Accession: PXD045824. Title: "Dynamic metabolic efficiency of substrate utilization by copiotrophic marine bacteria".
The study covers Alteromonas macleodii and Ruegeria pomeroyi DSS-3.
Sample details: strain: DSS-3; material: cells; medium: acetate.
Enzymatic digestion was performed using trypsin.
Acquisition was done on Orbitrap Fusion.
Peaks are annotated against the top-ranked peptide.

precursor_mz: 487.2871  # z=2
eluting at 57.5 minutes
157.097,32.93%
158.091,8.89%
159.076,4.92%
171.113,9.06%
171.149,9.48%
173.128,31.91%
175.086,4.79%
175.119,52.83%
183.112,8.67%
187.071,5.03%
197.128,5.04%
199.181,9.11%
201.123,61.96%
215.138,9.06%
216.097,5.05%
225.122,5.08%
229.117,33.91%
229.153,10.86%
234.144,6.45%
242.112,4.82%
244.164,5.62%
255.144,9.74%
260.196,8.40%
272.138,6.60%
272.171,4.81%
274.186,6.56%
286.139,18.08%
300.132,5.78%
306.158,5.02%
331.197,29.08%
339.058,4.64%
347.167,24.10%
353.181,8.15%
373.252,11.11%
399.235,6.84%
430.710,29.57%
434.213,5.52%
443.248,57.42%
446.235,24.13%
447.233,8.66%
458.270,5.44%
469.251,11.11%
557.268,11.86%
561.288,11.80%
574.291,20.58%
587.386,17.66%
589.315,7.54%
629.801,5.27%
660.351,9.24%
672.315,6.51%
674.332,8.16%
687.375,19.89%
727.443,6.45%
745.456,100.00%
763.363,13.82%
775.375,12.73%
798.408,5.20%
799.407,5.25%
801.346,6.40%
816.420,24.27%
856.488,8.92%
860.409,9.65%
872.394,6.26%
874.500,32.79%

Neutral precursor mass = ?
972.560 Da = 2 × (m/z − 1.00728).

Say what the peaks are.
175.119  y1
274.186  y2
373.252  y3
587.386  y5
745.456  y7
874.500  y8
229.117  b2
286.139  b3
158.091  y1-NH3
727.443  y7-H2O
856.488  y8-H2O
201.123  a2

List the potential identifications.
VEGTTLVVR [0.99]
Probable co-eluting peptide: GVELQVGDR, charge 2, m/z 486.76; its peaks: b2 157.097, y3 347.167, y4 446.235, y5 574.291, y6 687.375, y7 816.420